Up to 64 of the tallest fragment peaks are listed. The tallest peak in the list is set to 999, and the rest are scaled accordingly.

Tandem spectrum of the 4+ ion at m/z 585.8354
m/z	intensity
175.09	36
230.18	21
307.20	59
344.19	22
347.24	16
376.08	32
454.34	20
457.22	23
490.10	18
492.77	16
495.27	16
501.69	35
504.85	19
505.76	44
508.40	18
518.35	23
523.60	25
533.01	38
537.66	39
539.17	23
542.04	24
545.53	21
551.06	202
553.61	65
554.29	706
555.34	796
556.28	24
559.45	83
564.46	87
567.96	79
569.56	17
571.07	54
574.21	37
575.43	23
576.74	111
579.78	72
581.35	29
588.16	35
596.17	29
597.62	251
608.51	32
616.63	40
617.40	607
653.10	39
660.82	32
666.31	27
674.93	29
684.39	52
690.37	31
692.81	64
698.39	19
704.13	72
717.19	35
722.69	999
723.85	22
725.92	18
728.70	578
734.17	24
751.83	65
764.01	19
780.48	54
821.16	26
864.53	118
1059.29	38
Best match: [TMT6plex]-NIRPAGPGDVGGLK[TMT6plex]PYDR
Est. probability: 99%
Chemical formula: C98[13C]8H172N28[15N]2O29 | Calculated mass: 2339.3116 Da | Error: +0.4 ppm | Intensity explained: 48% | Backbone bonds with an ion: 9 of 17 | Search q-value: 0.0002 | Species: Mus musculus | Observed mass: 2339.312 Da
Matched peaks: 175.09 -> y1+, 344.19 -> b1+, 457.22 -> b2+, 554.29 -> b9++, 576.74 -> y15+++, 597.62 -> b14+++, 617.40 -> y9++, 674.93 -> y10++, 722.69 -> b17+++, 751.83 -> y12++, 780.48 -> y13++, 864.53 -> y15++

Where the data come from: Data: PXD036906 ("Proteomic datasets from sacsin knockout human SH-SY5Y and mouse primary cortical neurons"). Origin (species): Mus musculus. Proteins were cut into peptides with trypsin. The method of fragmentation was CID. The fragment scans are low resolution (about ±0.5 m/z).